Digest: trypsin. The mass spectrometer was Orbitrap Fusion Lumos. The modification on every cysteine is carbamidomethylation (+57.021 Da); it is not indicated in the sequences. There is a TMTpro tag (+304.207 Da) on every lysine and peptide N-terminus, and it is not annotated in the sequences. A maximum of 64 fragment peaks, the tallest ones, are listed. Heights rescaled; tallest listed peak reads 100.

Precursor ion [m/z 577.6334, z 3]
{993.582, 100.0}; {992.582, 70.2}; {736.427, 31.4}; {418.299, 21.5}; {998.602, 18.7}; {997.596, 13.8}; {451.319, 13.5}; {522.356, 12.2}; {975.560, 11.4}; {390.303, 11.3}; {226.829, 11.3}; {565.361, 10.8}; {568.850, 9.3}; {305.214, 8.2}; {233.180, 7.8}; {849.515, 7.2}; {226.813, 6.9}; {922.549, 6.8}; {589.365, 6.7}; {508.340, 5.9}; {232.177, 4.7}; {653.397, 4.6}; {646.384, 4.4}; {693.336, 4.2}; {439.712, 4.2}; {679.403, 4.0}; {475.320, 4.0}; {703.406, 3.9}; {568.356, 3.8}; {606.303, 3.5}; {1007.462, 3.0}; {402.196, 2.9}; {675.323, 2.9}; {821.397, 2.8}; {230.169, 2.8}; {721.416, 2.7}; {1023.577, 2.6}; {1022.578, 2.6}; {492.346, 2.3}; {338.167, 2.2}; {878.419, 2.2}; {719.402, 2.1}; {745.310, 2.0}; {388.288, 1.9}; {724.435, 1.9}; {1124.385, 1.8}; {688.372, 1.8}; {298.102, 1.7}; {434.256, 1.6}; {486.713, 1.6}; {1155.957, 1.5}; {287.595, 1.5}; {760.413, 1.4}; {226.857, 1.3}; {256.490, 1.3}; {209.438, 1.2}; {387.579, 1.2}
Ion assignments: 451.319 = y1 +K | 522.356 = y2 +A | 653.397 = y3 +M | 724.435 = y4 +A | 434.256 = b1 +E | 606.303 = b3 +DG | 693.336 = b4 +S | 821.397 = b5 +Q | 878.419 = b6 +G | 1007.462 = b7 +E | 675.323 = b4-H2O | 305.214 = cleaved tag
Peptide call: EDGSQGEAMAK
P(correct): 0.90
PTMs: only the fixed ones
Chemical formula: C59[13C]14H121N15[15N]4O26S
Calculated monoisotopic mass: 1729.8802 Da
Mass error: -1.1 ppm
Intensity explained: 13%
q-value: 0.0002
Neutral mass: 1729.878 Da
Order not fixed by the main ion series: D2-G3